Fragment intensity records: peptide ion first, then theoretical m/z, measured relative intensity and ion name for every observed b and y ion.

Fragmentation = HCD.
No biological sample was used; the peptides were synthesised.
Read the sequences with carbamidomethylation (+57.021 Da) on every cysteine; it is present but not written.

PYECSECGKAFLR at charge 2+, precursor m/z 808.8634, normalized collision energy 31
175.119 440 y1
261.123 749 b2
288.203 200 y2
390.166 589 b3
435.271 240 y3
506.309 360 y4
534.269 60 y9++
550.197 230 b4
614.284 400 y10++
634.404 80 y5
678.805 939 y11++
691.425 360 y6
760.337 959 y12++
766.271 60 b6
851.456 539 y7
980.498 380 y8
1067.530 759 y9
1111.418 90 b9
1182.455 100 b10
1227.561 909 y10
1329.524 100 b11
1356.604 999 y11
1442.608 80 b12
1519.667 290 y12

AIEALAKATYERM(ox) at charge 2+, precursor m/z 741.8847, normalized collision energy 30
166.053 250 y1
185.128 375 b2
314.171 500 b3
322.154 83 y2
385.208 999 b4
451.197 42 y3
457.724 42 y7++
493.242 83 y8++
498.292 250 b5
549.784 125 y9++
569.329 250 b6
585.303 250 y10++
614.260 125 y4
649.824 416 y11++
659.362 166 b12++
706.366 42 y12++
715.308 333 y5
768.461 125 b8
786.345 708 y6
914.440 583 y7
985.477 749 y8
1098.561 208 y9
1169.598 83 y10
1298.641 125 y11

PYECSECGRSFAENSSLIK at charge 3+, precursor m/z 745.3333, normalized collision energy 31
147.113 300 y1
260.197 260 y2
261.123 390 b2
373.281 70 y3
390.166 190 b3
460.313 40 y4
547.345 40 y5
550.197 40 b4
570.216 30 b9++
637.229 20 b5
654.849 40 y12++
661.388 60 y6
687.266 20 b11++
722.785 60 b12++
734.864 120 y13++
766.271 20 b6
787.306 120 b13++
790.430 40 y7
799.386 70 y14++
842.902 220 y15++
844.327 100 b14++
861.468 40 y8
887.843 110 b15++
922.917 619 y16++
931.359 60 b16++
987.438 999 y17++
1008.536 20 y9
1068.970 729 y18++
1095.568 20 y10
1226.457 20 b10
1373.525 20 b11
1687.648 20 b14

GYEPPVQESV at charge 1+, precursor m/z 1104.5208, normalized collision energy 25
221.092 10 b2
462.219 30 y4
544.240 10 b5
643.309 80 b6
658.341 40 y6
755.393 999 y7
771.367 130 b7
884.436 30 y8
900.410 110 b8
987.442 40 b9